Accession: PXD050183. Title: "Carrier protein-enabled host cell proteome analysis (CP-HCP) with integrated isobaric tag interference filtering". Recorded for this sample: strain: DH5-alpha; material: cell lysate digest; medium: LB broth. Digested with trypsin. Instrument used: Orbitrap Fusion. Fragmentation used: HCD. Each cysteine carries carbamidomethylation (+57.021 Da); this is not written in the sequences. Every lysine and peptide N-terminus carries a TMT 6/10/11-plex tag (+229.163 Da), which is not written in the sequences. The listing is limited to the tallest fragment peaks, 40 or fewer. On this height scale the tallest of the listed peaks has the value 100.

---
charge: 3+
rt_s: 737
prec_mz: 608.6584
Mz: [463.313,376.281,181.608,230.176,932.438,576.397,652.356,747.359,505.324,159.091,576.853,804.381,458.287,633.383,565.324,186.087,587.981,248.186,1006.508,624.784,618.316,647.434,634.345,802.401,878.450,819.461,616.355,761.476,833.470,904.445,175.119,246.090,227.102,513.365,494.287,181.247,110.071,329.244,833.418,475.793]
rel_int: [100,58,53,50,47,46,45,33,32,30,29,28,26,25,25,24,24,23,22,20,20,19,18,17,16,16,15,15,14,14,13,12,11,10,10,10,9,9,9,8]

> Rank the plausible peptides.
{"VECEGQMNALSK": 0.99}

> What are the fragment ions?
329.244 (b1), 376.281 (y1), 458.287 (b2), 463.313 (y2), 576.397 (y3), 618.316 (b3), 647.434 (y4), 747.359 (b4), 761.476 (y5), 804.381 (b5), 904.445 (a6), 932.438 (b6)

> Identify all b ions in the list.
b1, b2, b3, b4, b5 and b6.